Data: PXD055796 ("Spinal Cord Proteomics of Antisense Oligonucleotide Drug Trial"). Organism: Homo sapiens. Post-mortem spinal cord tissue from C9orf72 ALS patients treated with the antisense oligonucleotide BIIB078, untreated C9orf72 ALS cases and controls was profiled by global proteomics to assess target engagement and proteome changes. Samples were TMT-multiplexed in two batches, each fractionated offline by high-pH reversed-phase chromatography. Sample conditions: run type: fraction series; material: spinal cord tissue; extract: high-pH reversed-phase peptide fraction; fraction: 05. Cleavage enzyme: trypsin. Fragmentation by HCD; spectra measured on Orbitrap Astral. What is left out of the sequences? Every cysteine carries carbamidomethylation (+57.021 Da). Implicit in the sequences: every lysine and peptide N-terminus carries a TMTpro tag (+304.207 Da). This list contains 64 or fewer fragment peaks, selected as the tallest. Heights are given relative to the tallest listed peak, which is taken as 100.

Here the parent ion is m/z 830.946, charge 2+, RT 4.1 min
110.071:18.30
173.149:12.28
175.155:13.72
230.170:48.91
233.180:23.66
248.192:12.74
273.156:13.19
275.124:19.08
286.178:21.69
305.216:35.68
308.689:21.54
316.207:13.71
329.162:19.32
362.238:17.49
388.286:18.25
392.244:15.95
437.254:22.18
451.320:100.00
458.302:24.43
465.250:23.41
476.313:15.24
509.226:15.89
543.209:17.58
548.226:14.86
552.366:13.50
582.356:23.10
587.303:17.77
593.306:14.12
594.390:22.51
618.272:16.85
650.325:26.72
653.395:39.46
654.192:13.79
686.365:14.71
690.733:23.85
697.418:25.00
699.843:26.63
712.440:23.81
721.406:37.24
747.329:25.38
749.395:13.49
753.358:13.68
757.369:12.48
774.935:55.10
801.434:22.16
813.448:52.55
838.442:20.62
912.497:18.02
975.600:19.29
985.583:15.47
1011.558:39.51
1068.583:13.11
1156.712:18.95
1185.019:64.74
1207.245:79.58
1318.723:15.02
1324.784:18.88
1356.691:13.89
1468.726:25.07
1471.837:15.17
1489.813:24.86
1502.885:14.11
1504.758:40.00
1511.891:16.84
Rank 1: CQGVVCAMK, probability 0.99
Calculated monoisotopic mass: 1659.8756 Da | Share of listed intensity explained: 24% | Backbone bonds with an ion: 7 of 8 | Taxon: Homo sapiens | Precursor neutral mass: 1659.877 Da
Annotated peaks: 305.216: whole tag; 437.254: a1; 451.320: y1; 465.250: b1; 582.356: y2; 593.306: b2; 650.325: b3; 653.395: y3; 749.395: b4; 912.497: y5; 1011.558: y6; 1068.583: y7